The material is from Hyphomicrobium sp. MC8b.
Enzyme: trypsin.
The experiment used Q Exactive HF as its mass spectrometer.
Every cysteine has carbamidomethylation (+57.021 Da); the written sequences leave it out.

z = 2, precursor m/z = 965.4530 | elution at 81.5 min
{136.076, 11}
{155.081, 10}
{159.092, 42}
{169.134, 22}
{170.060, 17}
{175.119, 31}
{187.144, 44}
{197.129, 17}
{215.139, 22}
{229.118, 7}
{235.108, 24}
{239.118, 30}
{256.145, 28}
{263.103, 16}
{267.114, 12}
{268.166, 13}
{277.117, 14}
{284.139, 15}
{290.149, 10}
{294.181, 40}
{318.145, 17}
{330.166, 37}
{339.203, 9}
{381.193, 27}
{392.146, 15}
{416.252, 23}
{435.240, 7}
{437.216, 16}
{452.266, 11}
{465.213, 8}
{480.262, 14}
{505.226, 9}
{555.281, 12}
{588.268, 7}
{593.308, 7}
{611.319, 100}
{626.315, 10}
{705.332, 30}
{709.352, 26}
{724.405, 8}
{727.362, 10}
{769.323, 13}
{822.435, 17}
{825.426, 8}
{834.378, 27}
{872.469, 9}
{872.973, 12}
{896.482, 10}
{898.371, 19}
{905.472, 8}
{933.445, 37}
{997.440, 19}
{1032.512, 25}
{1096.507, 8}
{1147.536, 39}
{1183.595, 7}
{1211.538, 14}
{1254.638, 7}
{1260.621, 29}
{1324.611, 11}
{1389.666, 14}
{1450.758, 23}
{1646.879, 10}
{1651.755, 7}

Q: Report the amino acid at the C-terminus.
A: R = arginine.

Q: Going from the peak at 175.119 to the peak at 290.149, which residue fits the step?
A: The gap is 115.030, which matches aspartate (D), residue mass 115.027.

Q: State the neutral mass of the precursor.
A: The m/z less the proton mass (1.00728), all multiplied by 2, is 1928.891 Da.

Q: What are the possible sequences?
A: TLDFELDVVEGM[Oxidation]QFDR
How sure: 99%

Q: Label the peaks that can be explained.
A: 187.144 -> a2 | 1147.536 -> y10-CH4SO | 933.445 -> b8 | 330.166 -> b3 | 175.119 -> y1 | 705.332 -> y6-CH4SO | 1260.621 -> y11-CH4SO | 834.378 -> b7 | 1032.512 -> b9 | 215.139 -> b2 | 898.371 -> y7 | 997.440 -> y8 | 197.129 -> b2-H2O | 437.216 -> y3 | 392.146 -> internal DFE | 1389.666 -> y12-CH4SO | 1211.538 -> y10 | 769.323 -> y6 | 1324.611 -> y11 | 290.149 -> y2 | 505.226 -> internal LDFE | 1096.507 -> y9 | 588.268 -> b5-H2O | 1651.755 -> y14-CH4SO

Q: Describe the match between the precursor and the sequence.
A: The calculated m/z comes out at 965.4486, for an error of +4.6 ppm.

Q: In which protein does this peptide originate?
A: Chaperonin GroEL (groEL, A0A1I7MYD5, Hyphomicrobium facile), residues 181 to 196; the same sequence is also encoded elsewhere (other genes: 1).

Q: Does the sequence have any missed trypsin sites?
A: No site was missed.

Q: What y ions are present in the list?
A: y1, y2, y3, y6, y7, y8, y9, y10 and y11.